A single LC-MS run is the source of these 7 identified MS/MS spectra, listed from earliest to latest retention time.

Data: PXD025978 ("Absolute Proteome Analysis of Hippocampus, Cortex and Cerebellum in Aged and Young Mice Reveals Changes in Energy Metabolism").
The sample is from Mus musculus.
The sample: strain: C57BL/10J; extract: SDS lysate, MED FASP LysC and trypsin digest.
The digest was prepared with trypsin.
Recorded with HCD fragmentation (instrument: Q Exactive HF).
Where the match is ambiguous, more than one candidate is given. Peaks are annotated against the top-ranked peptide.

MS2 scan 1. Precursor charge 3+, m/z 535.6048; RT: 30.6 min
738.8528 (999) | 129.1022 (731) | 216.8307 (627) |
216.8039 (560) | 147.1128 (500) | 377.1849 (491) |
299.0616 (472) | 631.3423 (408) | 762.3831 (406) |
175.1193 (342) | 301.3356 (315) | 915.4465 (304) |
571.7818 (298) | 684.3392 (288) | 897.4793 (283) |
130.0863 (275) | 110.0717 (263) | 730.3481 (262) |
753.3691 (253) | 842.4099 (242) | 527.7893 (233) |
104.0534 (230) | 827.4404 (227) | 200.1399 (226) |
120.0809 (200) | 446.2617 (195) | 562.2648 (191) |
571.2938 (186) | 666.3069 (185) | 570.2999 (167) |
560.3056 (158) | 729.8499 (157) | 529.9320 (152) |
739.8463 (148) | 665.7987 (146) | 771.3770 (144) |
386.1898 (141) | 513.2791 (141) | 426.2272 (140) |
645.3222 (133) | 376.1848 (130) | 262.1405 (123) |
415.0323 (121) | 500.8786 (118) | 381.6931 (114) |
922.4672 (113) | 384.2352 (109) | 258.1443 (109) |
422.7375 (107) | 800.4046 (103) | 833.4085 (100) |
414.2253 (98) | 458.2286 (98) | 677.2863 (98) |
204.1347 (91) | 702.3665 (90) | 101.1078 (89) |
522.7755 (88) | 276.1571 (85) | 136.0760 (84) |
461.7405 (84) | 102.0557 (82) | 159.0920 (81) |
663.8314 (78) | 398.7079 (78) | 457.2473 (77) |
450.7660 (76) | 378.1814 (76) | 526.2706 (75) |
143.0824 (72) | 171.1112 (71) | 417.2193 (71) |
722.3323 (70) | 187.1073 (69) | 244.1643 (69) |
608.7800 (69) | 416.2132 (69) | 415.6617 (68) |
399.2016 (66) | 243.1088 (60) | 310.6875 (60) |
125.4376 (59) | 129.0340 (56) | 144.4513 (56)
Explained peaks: 147.11 -> y1, 276.16 -> y2, 446.26 -> y4, 560.31 -> y5, 631.34 -> y6, 762.38 -> y7, 381.69 -> y7^2+, 833.41 -> y8, 417.22 -> y8^2+, 384.24 -> b3, 513.28 -> b4, 570.30 -> b5, 684.34 -> b6, 771.38 -> b7, 386.19 -> b7^2+, 842.41 -> b8, 129.10 -> y1-H2O, 130.09 -> y1-NH3, 258.14 -> y2-H2O, 753.37 -> b7-H2O, 377.18 -> b7-H2O^2+, 243.11 -> int(ANG), 101.11 -> imm K, 102.06 -> imm E, 104.05 -> imm M
Best hit: RLNEGNSAMANGIEK at M+1 (confidence 90%)
Taxon: Mus musculus | Residues the ladder does not order: R1-N3, G12-I13

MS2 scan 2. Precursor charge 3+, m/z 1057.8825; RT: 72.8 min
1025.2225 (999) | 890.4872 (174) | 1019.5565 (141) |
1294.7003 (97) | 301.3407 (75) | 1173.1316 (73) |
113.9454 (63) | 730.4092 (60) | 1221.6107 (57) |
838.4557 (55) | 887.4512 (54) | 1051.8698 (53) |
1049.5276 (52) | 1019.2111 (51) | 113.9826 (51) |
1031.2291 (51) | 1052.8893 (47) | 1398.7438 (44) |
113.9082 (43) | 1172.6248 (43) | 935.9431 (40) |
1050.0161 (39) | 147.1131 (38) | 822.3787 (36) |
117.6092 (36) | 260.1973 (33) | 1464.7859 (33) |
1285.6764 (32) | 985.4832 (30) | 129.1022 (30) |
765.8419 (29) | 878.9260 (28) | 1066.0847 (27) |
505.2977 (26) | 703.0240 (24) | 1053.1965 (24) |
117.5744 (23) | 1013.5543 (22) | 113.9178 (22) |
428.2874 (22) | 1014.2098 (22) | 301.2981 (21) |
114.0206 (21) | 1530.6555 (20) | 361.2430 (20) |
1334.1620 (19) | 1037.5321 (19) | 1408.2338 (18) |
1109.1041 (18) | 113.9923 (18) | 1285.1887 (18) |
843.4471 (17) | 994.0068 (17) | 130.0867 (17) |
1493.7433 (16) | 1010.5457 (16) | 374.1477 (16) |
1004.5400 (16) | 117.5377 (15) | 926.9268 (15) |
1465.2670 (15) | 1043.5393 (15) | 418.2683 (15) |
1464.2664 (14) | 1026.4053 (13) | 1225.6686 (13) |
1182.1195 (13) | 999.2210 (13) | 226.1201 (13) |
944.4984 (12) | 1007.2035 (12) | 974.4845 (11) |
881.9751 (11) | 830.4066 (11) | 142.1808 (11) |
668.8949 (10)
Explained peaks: 147.11 -> y1, 260.20 -> y2, 361.24 -> y3, 418.27 -> y4, 505.30 -> y5, 730.41 -> y7, 1398.74 -> y13, 890.49 -> y16^2+, 374.15 -> b3, 843.45 -> b7, 944.50 -> b8, 1225.67 -> b11, 887.45 -> b15^2+, 1221.61 -> b21^2+, 1334.16 -> b23^2+, 129.10 -> y1-H2O, 130.09 -> y1-NH3, 881.98 -> y16-NH3^2+, 1294.70 -> b12-H3PO4, 838.46 -> b15-H3PO4^2+, 878.93 -> b15-NH3^2+, 1172.62 -> b21-H3PO4^2+, 1285.19 -> b23-H3PO4^2+, 1464.27 -> b27-H3PO4^2+, 1025.22 -> precursor-H3PO4^3+, 1051.87 -> precursor-H2O^3+, 226.12 -> int(PQ), 1173.13 -> b21-H3PO4^2+ isotope
Best hit: MNQLLSRTPALS[+79.9663]PQRPLTTQQPQSGTLK (confidence 90%)
Precursor error: -0.5 ppm | Taxon: Mus musculus | Residues the ladder does not order: M1-Q3, L4-R7, P9-L11, P13-R15, P16-Q21, P22-Q23

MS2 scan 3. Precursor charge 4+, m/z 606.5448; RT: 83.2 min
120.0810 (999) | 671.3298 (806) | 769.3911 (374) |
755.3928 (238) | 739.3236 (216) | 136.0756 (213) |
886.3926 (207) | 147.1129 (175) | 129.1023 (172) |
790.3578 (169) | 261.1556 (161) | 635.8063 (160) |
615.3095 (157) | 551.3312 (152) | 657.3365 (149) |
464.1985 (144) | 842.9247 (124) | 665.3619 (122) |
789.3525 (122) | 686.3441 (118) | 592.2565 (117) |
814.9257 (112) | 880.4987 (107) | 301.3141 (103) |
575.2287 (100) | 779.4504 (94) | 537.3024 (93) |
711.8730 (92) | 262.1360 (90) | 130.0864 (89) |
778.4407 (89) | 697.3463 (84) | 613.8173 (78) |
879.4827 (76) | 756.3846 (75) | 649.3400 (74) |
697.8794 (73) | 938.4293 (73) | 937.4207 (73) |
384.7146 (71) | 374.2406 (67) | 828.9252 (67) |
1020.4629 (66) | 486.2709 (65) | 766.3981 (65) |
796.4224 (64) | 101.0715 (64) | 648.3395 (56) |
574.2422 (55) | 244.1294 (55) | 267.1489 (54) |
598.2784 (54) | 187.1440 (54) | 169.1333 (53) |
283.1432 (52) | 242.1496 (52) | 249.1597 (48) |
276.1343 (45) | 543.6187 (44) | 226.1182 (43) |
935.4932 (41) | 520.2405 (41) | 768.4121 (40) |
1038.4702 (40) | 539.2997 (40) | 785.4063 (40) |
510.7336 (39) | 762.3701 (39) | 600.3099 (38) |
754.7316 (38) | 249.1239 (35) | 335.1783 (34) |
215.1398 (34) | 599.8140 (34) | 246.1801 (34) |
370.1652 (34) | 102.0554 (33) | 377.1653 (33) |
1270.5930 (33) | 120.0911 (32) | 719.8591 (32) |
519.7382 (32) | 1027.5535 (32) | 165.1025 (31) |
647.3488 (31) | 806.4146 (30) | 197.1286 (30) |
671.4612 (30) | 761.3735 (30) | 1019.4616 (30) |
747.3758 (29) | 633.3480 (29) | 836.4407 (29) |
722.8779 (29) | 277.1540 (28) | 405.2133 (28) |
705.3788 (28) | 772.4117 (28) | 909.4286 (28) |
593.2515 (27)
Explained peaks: 147.11 -> y1, 262.14 -> y2, 377.17 -> y3, 464.20 -> y4, 592.26 -> y5, 739.32 -> y6, 370.17 -> y6^2+, 886.39 -> y7, 635.81 -> b11^2+, 671.33 -> b12^2+, 719.86 -> b13^2+, 769.39 -> b14^2+, 842.92 -> b15^2+, 129.10 -> y1-H2O, 130.09 -> y1-NH3, 244.13 -> y2-H2O, 574.24 -> y5-H2O, 575.23 -> y5-NH3, 169.13 -> int(PV-CO), 197.13 -> int(PV), 276.13 -> int(FQ), 101.07 -> imm Q, 102.06 -> imm E, 120.08 -> imm F
Best hit: N[+0.9840]ERVSEGPRPFAPVFFQSDDK (confidence 90%)
Precursor error: -2.2 ppm | Taxon: Mus musculus | Residues the ladder does not order: N1-F11

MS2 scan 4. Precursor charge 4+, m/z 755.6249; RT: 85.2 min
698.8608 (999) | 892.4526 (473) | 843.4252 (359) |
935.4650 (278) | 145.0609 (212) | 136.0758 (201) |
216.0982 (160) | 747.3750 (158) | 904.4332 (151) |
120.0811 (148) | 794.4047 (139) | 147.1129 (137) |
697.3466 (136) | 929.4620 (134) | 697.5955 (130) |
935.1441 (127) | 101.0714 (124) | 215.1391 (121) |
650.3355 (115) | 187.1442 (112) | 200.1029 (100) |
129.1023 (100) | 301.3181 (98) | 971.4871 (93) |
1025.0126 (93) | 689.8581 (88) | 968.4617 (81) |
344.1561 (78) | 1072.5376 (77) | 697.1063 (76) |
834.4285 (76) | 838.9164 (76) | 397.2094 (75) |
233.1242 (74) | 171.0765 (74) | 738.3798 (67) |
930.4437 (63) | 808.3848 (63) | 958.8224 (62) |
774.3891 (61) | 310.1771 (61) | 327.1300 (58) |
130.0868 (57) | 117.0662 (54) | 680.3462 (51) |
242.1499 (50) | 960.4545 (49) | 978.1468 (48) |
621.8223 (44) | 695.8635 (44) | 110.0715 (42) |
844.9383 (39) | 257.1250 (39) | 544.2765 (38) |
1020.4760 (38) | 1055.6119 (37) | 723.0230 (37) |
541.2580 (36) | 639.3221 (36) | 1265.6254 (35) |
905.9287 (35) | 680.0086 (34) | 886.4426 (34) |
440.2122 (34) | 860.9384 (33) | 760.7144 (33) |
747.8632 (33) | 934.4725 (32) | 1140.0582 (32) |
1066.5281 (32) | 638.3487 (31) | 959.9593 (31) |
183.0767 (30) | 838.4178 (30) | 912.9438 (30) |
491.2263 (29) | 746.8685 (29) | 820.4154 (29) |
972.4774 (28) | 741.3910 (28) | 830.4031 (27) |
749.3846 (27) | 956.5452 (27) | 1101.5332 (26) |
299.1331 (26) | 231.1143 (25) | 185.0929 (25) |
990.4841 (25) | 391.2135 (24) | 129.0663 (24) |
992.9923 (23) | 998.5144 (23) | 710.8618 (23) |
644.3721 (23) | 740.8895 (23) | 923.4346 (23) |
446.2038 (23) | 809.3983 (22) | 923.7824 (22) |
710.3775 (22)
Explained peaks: 147.11 -> y1, 310.18 -> y2, 397.21 -> y3, 544.28 -> y4, 808.38 -> y6, 1020.48 -> y8, 738.38 -> y12^2+, 912.94 -> y15^2+, 680.01 -> y17^3+, 723.02 -> y18^3+, 760.71 -> y19^3+, 794.40 -> y20^3+, 843.43 -> y21^3+, 892.45 -> y22^3+, 935.14 -> y23^3+, 958.82 -> y24^3+, 145.06 -> b2, 216.10 -> b3, 344.16 -> b4, 491.23 -> b5, 129.10 -> y1-H2O, 130.09 -> y1-NH3, 904.43 -> y15-NH3^2+, 327.13 -> b4-NH3, 934.47 -> b17-H2O^2+, 117.07 -> a2, 257.13 -> int(GAQ), 101.07 -> imm Q, 110.07 -> imm H, 120.08 -> imm F, 136.08 -> imm Y, 680.35 -> y17^3+ isotope
Best hit: SGAQFFTLEGRHPDRSVLPDTYFSYK at M+1 (confidence 99%)
Taxon: Mus musculus | Residues the ladder does not order: S1-G2, G10-R11, H12-D14, R15-L18, P19-D20, T21-Y22

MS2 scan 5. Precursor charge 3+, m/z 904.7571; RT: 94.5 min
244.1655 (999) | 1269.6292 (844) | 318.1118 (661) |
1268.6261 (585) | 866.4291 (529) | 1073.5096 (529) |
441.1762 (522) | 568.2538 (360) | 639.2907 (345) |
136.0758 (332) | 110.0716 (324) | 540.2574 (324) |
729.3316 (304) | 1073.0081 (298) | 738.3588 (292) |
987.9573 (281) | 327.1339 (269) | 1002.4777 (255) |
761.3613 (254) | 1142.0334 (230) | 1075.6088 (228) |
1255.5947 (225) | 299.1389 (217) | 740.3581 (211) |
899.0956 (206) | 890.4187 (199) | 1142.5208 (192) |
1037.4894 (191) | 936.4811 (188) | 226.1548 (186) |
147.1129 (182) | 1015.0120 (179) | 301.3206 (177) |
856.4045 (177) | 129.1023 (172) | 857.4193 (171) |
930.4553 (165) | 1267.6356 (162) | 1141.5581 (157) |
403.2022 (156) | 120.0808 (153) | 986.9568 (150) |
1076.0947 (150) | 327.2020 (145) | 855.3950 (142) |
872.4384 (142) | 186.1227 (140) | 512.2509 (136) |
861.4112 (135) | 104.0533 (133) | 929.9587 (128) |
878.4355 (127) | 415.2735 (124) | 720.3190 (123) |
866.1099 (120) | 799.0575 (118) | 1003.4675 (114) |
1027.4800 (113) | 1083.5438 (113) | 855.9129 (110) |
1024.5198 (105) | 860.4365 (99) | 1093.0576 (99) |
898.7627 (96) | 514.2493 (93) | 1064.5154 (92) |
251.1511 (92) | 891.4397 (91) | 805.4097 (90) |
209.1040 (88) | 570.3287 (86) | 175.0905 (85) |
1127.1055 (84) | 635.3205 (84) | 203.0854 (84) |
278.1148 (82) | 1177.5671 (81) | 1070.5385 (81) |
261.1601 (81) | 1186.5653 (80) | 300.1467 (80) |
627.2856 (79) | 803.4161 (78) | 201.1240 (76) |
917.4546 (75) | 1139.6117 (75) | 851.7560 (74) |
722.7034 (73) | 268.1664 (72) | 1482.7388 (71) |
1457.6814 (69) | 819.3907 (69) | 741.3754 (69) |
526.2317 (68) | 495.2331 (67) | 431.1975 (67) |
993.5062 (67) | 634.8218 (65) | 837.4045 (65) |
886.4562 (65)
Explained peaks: 147.11 -> y1, 244.17 -> y2, 526.23 -> y4, 627.29 -> y5, 740.36 -> y6, 855.40 -> y7, 1255.59 -> y11, 987.96 -> y17^2+, 1037.49 -> y18^2+, 1073.01 -> y19^2+, 799.06 -> y21^3+, 203.09 -> b2, 318.11 -> b3, 431.20 -> b4, 568.25 -> b5, 639.29 -> b6, 738.36 -> b7, 1457.68 -> b13, 729.33 -> b13^2+, 855.91 -> b16^2+, 986.96 -> b18^2+, 129.10 -> y1-H2O, 226.15 -> y2-H2O, 327.20 -> y3-H3PO4, 175.09 -> a2, 403.20 -> a4, 540.26 -> a5, 898.76 -> precursor-H2O^3+, 899.10 -> precursor-NH3^3+, 268.17 -> int(AVP), 720.32 -> int(PRGMYD), 104.05 -> imm M, 110.07 -> imm H, 120.08 -> imm F, 136.08 -> imm Y, 1073.51 -> y19^2+ isotope
Best hit: MADLHAVPRGMYDGPVFDLTTT[+79.9663]PK (confidence 95%)
Precursor error: +0.2 ppm | Taxon: Mus musculus | Residues the ladder does not order: M1-A2, P8-D13, G14-V16, T21-T22

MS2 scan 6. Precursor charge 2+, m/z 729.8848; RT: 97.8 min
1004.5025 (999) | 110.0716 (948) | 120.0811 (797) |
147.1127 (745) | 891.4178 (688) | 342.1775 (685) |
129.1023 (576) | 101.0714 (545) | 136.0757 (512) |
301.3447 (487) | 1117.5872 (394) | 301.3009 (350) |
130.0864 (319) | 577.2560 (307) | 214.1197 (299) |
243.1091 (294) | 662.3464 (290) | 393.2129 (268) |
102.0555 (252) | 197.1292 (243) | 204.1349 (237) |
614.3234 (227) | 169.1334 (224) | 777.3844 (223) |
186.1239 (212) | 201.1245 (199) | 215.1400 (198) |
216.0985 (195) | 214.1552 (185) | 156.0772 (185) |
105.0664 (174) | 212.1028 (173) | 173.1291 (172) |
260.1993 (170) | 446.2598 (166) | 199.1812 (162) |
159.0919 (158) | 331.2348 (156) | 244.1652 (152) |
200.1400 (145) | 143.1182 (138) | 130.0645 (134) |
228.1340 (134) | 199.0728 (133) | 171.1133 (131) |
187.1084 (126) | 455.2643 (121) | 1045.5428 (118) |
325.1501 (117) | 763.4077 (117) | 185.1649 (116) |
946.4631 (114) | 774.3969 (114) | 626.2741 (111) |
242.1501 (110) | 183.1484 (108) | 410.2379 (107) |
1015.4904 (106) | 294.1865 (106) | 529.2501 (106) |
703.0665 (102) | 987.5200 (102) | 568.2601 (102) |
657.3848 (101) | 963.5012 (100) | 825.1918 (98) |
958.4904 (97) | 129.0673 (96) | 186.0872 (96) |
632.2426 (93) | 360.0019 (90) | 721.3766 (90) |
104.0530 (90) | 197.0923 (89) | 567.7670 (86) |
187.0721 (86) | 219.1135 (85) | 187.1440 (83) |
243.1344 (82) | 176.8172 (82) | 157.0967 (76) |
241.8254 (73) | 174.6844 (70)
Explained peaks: 147.11 -> y1, 260.20 -> y2, 331.23 -> y3, 446.26 -> y4, 662.35 -> y6, 777.38 -> y7, 891.42 -> y8, 1004.50 -> y9, 1117.59 -> y10, 214.12 -> b2, 342.18 -> b3, 455.26 -> b4, 129.10 -> y1-H2O, 130.09 -> y1-NH3, 614.32 -> y11-H2O^2+, 197.09 -> b2-NH3, 325.15 -> b3-NH3, 186.12 -> a2, 721.38 -> precursor-NH3^2+, 101.07 -> imm Q
Best hit: VNQIINN[+0.9840]CIDALK (confidence 95%)
Precursor error: +0.2 ppm | Residues the ladder does not order: V1-N2, C8-I9

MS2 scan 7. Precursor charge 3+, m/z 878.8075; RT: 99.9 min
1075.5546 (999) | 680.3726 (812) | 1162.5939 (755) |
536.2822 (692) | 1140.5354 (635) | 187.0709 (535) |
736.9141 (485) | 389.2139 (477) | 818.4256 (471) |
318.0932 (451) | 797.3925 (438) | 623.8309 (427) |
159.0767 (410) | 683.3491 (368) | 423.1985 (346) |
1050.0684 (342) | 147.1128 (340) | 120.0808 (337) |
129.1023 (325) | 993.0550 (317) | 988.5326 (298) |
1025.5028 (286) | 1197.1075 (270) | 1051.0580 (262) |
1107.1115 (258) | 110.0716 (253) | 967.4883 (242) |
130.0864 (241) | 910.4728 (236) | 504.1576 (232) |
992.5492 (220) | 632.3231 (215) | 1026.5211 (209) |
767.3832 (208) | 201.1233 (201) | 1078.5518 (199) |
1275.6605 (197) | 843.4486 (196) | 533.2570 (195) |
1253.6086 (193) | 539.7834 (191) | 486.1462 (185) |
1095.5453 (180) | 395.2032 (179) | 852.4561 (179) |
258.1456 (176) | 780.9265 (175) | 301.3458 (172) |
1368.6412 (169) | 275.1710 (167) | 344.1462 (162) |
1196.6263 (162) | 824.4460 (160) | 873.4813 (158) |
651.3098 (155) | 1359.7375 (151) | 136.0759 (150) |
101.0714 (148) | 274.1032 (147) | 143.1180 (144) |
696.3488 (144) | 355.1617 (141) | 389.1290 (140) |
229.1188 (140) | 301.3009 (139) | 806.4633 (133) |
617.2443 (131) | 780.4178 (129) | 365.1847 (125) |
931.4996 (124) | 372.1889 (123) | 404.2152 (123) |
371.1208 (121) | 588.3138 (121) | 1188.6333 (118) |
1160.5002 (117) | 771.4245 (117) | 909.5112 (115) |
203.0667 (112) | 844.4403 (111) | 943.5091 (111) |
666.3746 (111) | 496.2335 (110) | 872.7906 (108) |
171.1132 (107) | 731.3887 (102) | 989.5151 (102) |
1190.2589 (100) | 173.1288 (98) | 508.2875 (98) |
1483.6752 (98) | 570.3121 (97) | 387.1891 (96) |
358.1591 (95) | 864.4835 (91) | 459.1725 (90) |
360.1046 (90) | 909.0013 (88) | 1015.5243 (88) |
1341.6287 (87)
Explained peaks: 147.11 -> y1, 404.22 -> y3, 533.26 -> y4, 632.32 -> y5, 731.39 -> y6, 818.43 -> y7, 931.50 -> y8, 988.53 -> y9, 1075.55 -> y10, 1162.59 -> y11, 1275.66 -> y12, 992.55 -> y19^2+, 1050.07 -> y20^2+, 171.11 -> b2, 423.20 -> b4, 536.28 -> b5, 651.31 -> b6, 1078.55 -> b10, 539.78 -> b10^2+, 588.31 -> b11^2+, 623.83 -> b12^2+, 1359.74 -> b13, 680.37 -> b13^2+, 736.91 -> b14^2+, 852.46 -> b17^2+, 909.00 -> b18^2+, 129.10 -> y1-H2O, 130.09 -> y1-NH3, 387.19 -> y3-NH3, 989.52 -> b9-H2O, 771.42 -> b15-H2O^2+, 843.45 -> b17-H2O^2+, 943.51 -> b19-H2O^2+, 993.06 -> b20-H2O^2+, 1107.11 -> b22-H2O^2+, 143.12 -> a2, 258.15 -> a3, 395.20 -> a4, 508.29 -> a5, 872.79 -> precursor-H2O^3+, 173.13 -> int(IS-CO), 201.12 -> int(IS), 203.07 -> int(N[+0.9840]S), 229.12 -> int(IN[+0.9840]), 101.07 -> imm Q, 110.07 -> imm H, 909.51 -> b18^2+ isotope
Best hit: AVDHIN[+0.9840]SRIAPALISSGISVVEQEK (confidence 98%)
Precursor error: -0.7 ppm | Taxon: Mus musculus | Residues the ladder does not order: A1-V2, D3-H4, S7-A10, Q23-E24